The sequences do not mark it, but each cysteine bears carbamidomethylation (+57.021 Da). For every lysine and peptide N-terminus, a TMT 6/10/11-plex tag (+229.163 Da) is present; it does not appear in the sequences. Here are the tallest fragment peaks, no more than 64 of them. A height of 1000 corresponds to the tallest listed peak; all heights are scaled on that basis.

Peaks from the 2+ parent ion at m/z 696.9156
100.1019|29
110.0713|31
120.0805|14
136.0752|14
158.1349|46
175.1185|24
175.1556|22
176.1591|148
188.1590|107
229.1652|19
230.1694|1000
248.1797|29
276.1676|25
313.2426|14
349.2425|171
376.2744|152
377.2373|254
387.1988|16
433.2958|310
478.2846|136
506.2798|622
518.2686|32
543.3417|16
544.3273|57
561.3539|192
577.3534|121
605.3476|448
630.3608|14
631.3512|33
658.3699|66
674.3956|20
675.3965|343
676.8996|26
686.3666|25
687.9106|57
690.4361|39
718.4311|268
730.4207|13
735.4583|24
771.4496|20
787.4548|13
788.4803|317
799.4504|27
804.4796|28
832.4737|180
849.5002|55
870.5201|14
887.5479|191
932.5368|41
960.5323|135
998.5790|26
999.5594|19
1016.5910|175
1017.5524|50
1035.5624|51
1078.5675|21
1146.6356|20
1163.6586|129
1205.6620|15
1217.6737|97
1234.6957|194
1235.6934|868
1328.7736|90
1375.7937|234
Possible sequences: {"FEVLNQGK": "99%"}
Elemental formula: C58[13C]8H107N13[15N]2O17
Calculated monoisotopic mass: 1391.8178 Da
Intensity explained: 68%
Cleavages seen: 7 of 7
Protein match: Aminopeptidase (NEMVEDRAFT_v1g102784, A7S394)
Position in protein: 64-71
Measured neutral mass: 1391.817 Da
Peak assignments:
ion	m/z
imm F	120.0805
cleaved tag	230.1694
a1	349.2425
y1	376.2744
b1	377.2373
y2	433.2958
a2	478.2846
b2	506.2798
y3-H2O	543.3417
y3-NH3	544.3273
y3	561.3539
a3	577.3534
b3	605.3476
y4-NH3	658.3699
y4	675.3965
precursor-H2O²⁺	687.9106
a4	690.4361
b4	718.4311
y5-NH3	771.4496
y5	788.4803
a5	804.4796
b5	832.4737
y6-NH3	870.5201
y6	887.5479
a6	932.5368
b6	960.5323
y7-H2O	998.5790
y7	1016.5910
b7	1017.5524

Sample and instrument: Taxonomy: Nematostella vectensis. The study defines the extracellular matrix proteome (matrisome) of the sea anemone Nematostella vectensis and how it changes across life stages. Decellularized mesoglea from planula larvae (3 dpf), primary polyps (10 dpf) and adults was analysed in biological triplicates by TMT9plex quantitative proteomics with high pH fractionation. Conditions of this sample: material: decellularized mesoglea (extracellular matrix). The enzyme used for digestion was trypsin. Recorded on Q Exactive.